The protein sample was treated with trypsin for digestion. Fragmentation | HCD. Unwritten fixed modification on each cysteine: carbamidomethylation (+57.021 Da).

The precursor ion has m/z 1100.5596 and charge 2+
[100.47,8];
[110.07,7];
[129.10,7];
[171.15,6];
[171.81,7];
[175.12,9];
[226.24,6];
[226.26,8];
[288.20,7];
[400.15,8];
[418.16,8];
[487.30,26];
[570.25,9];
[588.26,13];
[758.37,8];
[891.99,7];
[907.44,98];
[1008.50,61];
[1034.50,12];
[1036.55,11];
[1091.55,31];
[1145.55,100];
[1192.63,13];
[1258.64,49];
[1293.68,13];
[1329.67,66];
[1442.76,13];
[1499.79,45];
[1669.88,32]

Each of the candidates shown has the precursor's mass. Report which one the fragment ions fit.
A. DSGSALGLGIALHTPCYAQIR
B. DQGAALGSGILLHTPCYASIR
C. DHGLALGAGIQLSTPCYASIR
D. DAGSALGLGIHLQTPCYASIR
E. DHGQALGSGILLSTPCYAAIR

Answer: A
The b and y ion matches total 17 for A, 2 for B, 2 for C, 2 for D and 2 for E.

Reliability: high
Labelled peaks:
m/z 110.07: immonium H
m/z 175.12: y1
m/z 288.20: y2
m/z 400.15: b5-H2O
m/z 418.16: b5
m/z 487.30: y4
m/z 570.25: b7-H2O
m/z 588.26: b7
m/z 758.37: b9
m/z 891.99: y16++
m/z 907.44: y7
m/z 1008.50: y8
m/z 1091.55: p-H2O++
m/z 1145.55: y9
m/z 1192.63: b13
m/z 1258.64: y10
m/z 1293.68: b14
m/z 1329.67: y11
m/z 1442.76: y12
m/z 1499.79: y13
m/z 1669.88: y15